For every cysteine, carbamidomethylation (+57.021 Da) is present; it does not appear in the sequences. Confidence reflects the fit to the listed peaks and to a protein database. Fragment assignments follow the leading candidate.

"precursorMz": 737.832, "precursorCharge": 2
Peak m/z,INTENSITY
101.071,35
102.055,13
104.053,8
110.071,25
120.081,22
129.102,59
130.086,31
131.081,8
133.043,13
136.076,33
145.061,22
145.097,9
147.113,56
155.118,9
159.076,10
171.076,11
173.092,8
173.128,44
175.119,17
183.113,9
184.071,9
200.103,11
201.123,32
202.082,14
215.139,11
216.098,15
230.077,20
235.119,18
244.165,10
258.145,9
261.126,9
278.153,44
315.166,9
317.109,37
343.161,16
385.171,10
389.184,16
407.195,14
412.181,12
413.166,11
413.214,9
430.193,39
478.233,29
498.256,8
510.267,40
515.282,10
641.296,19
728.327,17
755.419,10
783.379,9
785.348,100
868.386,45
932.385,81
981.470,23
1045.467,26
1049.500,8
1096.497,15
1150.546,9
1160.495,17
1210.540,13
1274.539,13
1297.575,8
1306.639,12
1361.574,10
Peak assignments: [(102.055, "imm(E)"), (104.053, "imm(M)"), (129.102, "y1-H2O"), (130.086, "y1-NH3"), (136.076, "imm(Y)"), (145.061, "int. GS"), (147.113, "y1"), (173.128, "a2"), (183.113, "b2-H2O"), (184.071, "int. SN-H2O"), (201.123, "b2"), (202.082, "int. SN"), (230.077, "int. ND"), (261.126, "y2-NH3"), (278.153, "y2"), (315.166, "b3"), (317.109, "int. SND"), (343.161, "int. NDL"), (389.184, "y3-H2O"), (407.195, "y3"), (412.181, "b4-H2O"), (413.166, "b4-NH3"), (430.193, "b4"), (478.233, "y4"), (641.296, "y5"), (728.327, "y6"), (785.348, "y7"), (868.386, "y8-CH4SO"), (932.385, "y8"), (981.470, "y9-CH4SO"), (1045.467, "y9"), (1096.497, "y10-CH4SO"), (1160.495, "y10"), (1210.540, "y11-CH4SO"), (1274.539, "y11"), (1297.575, "y12-CH4SO"), (1361.574, "y12")]
Candidate: LSNDLM[Oxidation]GSYAEMK
Match confidence: almost certain, 99%
PTMs: oxidation on M6 | Theoretical neutral mass: 1473.6480 Da | Explained intensity: 73% | Cleavages seen: 12 of 12 | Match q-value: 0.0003 | Protein match: Apolipoprotein B-100 (Apob, E9Q414) | Location: 1738-1750 | Measured neutral mass: 1473.649 Da | Order not fixed by the main ion series: none

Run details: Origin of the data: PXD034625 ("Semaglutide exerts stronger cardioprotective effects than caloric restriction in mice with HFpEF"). The material is from Mus musculus. Aged female mice were fed a high-fat diet with angiotensin II infusion to model HFpEF, then treated with semaglutide, vehicle or pair feeding, and compared with chow controls. Left ventricle and plasma proteomes were measured. Sample conditions: material: blood plasma. enzyme=trypsin. Fragmentation was carried out by HCD.